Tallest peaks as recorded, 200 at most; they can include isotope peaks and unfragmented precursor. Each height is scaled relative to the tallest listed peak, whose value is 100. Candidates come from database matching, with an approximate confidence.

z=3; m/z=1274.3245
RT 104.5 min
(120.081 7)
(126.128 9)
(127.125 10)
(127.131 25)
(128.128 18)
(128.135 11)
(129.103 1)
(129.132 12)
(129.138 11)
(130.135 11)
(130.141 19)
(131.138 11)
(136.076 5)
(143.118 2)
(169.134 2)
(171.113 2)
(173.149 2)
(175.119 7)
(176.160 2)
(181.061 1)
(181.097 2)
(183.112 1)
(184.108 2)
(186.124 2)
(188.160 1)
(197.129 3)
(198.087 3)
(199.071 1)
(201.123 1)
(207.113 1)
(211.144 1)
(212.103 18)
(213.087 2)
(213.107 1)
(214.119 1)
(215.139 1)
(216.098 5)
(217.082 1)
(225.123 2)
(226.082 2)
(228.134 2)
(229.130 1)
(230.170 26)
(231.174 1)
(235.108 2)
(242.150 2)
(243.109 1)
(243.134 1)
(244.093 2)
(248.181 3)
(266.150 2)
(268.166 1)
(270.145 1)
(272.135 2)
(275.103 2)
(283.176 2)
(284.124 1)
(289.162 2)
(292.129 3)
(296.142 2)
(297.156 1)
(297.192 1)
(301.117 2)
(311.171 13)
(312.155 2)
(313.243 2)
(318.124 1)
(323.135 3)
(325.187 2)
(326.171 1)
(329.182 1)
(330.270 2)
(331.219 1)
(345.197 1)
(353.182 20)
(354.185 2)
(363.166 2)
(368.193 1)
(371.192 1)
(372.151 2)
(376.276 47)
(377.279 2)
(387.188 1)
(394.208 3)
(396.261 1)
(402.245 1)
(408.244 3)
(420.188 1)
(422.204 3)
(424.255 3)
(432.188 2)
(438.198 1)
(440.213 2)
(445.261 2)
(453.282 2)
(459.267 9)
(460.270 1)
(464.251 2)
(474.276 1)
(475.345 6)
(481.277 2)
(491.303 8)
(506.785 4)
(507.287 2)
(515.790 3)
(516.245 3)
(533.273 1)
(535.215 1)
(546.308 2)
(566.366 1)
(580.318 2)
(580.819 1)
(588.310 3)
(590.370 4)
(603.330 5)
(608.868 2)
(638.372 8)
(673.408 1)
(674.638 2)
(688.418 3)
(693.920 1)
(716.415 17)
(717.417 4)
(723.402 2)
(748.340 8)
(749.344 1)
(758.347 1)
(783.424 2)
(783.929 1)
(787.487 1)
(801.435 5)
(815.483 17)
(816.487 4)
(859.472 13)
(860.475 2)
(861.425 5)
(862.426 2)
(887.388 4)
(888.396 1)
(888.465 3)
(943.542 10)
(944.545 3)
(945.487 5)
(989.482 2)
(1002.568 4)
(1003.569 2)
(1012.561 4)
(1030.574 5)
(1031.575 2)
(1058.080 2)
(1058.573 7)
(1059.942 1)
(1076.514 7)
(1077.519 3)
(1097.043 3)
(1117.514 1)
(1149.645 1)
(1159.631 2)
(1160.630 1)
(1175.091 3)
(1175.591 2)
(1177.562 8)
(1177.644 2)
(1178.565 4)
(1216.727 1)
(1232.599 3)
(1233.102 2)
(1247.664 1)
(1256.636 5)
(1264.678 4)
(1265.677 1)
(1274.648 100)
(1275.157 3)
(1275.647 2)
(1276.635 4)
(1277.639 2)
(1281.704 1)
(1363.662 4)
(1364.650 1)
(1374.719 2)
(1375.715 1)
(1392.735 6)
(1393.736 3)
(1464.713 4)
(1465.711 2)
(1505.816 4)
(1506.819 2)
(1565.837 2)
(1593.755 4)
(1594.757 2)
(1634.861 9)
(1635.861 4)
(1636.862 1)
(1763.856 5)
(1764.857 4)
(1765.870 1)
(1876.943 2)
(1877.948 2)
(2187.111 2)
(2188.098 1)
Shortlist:
1. (tmt)-TNTGLVQSFSQIEPNVLGLETSVTSQIC(cam)EGLNR - confident, 99%
Mods: a TMT 6/10/11-plex tag on the N-terminus and carbamidomethylation on C28
Calculated mass: 3819.9516 Da
Intensity explained: 51%
Bonds covered: 29 of 32
Protein match: DNA protection during starvation protein (dps, Q55024)
Residues: 2-34
Order taken from the database: P14-V16, G18-L19
Explained peaks:
120.081,Imm-F
126.128,reporter ion
127.125,reporter ion
127.131,reporter ion
128.128,reporter ion
128.135,reporter ion
129.132,reporter ion
129.138,reporter ion
130.135,reporter ion
130.141,reporter ion
131.138,reporter ion
175.119,y1
230.170,whole tag
231.174,whole tag 13C
272.135,y2-NH3
289.162,y2
311.171,internal-PNV
329.182,internal-SQI
331.219,b1
353.182,internal-QIE-H2O
354.185,internal-QIE-H2O 13C
363.166,internal-QSF
371.192,internal-QIE
402.245,y3
424.255,internal-PNVL
440.213,internal-EPNV
445.261,b2
459.267,y4
460.270,y4 13C
481.277,internal-PNVLG
546.308,b3
588.310,y5
603.330,b4
688.418,a5
716.415,b5
717.417,b5 13C
748.340,y6
749.344,y6 13C
787.487,a6
815.483,b6
816.487,b6 13C
861.425,y7
862.426,y7 13C
943.542,b7
944.545,b7 13C
989.482,y8
1012.561,b8-H2O
1030.574,b8
1031.575,b8 13C
1076.514,y9
1077.519,y9 13C
1149.645,a9
1159.631,b9-H2O
1160.630,b9-H2O 13C
1177.562,y10
1177.644,b9
1178.565,y10 13C
1264.678,b10
1265.677,b10 13C
1276.635,y11
1277.639,y11 13C
1363.662,y12
1374.719,b11-H2O
1375.715,b11-H2O 13C
1392.735,b11
1393.736,b11 13C
1464.713,y13
1465.711,y13 13C
1505.816,b12
1506.819,b12 13C
1593.755,y14
1594.757,y14 13C
1634.861,b13
1635.861,b13 13C
1636.862,b13 13C2
1763.856,y16
1764.857,y16 13C
1765.870,y16 13C2
1876.943,y17
1877.948,y17 13C
2187.111,y20
2188.098,y20 13C

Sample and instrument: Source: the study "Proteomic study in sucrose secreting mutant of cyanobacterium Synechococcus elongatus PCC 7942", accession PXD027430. The material is from Synechococcus elongatus PCC 7942 = FACHB-805. Conditions of this sample: strain: PCC 7942. Cleavage enzyme: trypsin. Analysis was carried out on Q Exactive HF.